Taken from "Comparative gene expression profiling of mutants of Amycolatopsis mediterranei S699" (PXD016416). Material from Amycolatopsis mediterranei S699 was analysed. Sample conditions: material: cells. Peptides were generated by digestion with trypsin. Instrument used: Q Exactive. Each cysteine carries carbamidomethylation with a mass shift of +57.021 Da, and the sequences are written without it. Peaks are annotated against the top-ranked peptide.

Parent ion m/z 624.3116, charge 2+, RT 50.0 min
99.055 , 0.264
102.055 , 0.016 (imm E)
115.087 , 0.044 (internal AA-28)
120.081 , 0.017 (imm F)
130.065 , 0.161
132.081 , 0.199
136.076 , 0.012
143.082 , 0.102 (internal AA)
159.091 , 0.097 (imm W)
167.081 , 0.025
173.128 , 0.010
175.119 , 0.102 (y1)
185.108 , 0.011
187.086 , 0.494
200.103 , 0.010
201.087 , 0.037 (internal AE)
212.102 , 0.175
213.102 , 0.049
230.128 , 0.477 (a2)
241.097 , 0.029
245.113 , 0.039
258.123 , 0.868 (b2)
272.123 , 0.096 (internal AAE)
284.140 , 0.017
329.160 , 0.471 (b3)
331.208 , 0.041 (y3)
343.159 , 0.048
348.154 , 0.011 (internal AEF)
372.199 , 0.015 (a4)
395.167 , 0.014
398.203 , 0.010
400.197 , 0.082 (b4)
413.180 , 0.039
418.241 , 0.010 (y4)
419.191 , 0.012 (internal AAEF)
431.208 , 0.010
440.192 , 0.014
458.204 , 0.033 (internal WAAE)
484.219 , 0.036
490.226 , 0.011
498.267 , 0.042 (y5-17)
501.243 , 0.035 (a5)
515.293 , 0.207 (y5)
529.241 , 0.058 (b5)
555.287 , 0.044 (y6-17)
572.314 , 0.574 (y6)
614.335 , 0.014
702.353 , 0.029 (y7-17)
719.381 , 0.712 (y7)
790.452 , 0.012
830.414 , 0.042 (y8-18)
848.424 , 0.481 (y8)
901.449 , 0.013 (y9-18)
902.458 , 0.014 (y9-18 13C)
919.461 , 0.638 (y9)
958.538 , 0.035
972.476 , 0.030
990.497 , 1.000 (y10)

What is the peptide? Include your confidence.
AWAAEFGPSGVR
Est. probability: 99%

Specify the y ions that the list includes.
y1, y3, y4, y5, y6, y7, y8, y9 and y10.